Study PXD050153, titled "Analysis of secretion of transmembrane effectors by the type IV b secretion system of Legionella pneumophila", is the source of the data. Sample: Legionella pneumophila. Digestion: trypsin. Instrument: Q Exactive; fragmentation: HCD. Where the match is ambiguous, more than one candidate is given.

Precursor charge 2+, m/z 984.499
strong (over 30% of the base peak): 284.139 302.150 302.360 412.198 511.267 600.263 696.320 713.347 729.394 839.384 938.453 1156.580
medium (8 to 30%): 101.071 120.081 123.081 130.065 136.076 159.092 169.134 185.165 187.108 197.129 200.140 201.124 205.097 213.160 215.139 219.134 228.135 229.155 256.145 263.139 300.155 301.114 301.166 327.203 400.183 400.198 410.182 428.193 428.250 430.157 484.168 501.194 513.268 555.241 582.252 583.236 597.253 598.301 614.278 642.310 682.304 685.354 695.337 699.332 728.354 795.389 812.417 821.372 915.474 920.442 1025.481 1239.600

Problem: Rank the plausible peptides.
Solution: IVNGEEAVPGSWPWQVSL
Est. probability: 99%
Other candidates: -

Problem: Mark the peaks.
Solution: y(2) (219.134); y(6) (729.394); y(7) (915.474); y(10) (1156.580); b(2) (213.160); b(3) (327.203); b(5) (513.268); b(6) (642.310); b(7) (713.347); b(8) (812.417); b(12) (1239.600); y(2)-18 (201.124); y(4)-18 (428.250); b(7)-18 (695.337); b(7)-17 (696.320); b(8)-17 (795.389); a(2) (185.165); a(7) (685.354); internal EAV (300.155); internal NGE (301.114); internal VNGE (400.183); internal PWQ (412.198); internal PGSW (428.193); internal NGEE (430.157); internal PWQV (511.267); internal PWQVS (598.301); Q immonium (101.071); W immonium (159.092)

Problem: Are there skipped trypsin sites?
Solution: No.

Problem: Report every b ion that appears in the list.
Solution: b2, b3, b5, b6, b7, b8 and b12.